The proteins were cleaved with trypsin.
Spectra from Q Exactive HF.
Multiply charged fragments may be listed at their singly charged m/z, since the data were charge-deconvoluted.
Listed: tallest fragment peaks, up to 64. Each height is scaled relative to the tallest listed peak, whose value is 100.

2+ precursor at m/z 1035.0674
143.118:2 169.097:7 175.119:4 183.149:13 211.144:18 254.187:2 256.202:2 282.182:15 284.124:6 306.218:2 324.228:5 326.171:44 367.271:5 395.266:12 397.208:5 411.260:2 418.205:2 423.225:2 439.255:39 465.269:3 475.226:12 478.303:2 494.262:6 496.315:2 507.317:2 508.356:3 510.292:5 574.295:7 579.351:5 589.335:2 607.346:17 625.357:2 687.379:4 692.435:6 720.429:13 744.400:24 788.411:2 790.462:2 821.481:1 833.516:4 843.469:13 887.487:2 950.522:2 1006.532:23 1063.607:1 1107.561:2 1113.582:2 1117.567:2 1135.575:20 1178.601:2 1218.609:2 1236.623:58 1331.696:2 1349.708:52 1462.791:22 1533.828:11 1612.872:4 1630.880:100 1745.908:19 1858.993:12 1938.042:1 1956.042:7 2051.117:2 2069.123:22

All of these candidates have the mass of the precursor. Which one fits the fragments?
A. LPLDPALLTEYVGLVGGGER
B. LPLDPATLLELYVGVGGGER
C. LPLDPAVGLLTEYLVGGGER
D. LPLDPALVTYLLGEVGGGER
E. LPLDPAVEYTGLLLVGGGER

LPLDPALLTEYVGLVGGGER, candidate A. Number of matched b and y ions: 24 for A, 18 for B, 15 for C, 16 for D and 15 for E.

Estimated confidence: 99%
What each peak is:
y1 175.12
y4 418.21
y5 475.23
y6 574.30
y7 687.38
y8 744.40
y9 843.47
y10 1006.53
y11 1135.58
y12 1236.62
y13 1349.71
y14 1462.79
y15 1533.83
y16 1630.88
y17 1745.91
y18 1858.99
y19 1956.04
b2 211.14
b3 324.23
b4 439.26
b6 607.35
b7 720.43
b8 833.52
b10 1063.61
y11-H2O 1117.57
y12-H2O 1218.61
y13-H2O 1331.70
y16-H2O 1612.87
y19-H2O 1938.04
b3-H2O 306.22
b6-H2O 589.34
a2 183.15
a4 411.26
a6 579.35
a7 692.44
parent 2069.12
internal-PA 169.10
internal-PAL 282.18
internal-DPA 284.12
internal-PLD 326.17
internal-PALL 395.27
internal-LDPA 397.21
internal-PLDP 423.23
internal-PLDPA 494.26
internal-PALLT 496.32
internal-PALLTE 625.36